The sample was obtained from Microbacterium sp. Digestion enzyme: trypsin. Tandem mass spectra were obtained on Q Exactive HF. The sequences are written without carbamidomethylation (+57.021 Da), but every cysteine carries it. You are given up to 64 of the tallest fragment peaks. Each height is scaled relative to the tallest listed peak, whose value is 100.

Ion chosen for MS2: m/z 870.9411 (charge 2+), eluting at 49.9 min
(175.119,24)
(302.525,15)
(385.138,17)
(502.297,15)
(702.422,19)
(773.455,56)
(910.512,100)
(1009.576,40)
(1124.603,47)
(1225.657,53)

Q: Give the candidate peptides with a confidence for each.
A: EGTDLTDVHASIVVER, 99%

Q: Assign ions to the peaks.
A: 910.512 y8, 773.455 y7, 1225.657 y11, 1124.603 y10, 1009.576 y9, 175.119 y1, 702.422 y6, 385.138 b4-H2O, 502.297 y4

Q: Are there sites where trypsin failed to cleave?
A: No, none.